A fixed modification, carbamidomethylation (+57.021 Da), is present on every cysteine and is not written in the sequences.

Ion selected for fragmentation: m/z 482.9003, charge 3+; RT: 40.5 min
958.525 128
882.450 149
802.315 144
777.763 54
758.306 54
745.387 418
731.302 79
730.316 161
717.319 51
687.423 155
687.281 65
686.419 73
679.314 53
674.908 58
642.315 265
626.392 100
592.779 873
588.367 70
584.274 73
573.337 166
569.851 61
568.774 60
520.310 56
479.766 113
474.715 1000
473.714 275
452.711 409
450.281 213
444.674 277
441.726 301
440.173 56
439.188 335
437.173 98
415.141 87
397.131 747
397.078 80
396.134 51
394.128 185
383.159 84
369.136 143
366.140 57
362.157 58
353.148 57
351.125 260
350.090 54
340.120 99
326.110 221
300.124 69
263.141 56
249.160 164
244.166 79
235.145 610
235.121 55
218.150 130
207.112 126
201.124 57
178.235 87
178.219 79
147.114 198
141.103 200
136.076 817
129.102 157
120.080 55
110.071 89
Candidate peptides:
- YVGNMHGN[+0.9840]EVLGR (fair, 65%)
- something else (speculative, 35%)
Measured neutral mass: 1445.679 Da
Annotation:
y5+	573.337
y7+	745.387
y8+	882.450
y8++	441.726
y11++	592.779
y12++	642.315
b2+	263.141
a2+	235.145
int GNMH	440.173
imm. H	110.071
imm. Y	136.076

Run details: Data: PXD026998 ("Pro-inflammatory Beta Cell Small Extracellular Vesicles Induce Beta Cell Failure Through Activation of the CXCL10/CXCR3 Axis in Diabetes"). Origin (species): Mus musculus. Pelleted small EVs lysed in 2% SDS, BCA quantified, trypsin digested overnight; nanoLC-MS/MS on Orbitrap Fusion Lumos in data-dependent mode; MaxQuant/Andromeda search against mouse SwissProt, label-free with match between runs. Sample details: strain: MIN6; material: small extracellular vesicles from beta cells; treatment: pro-inflammatory cytokines. Enzymatic digestion was performed using trypsin. Instrument and fragmentation method: Orbitrap Fusion Lumos, HCD.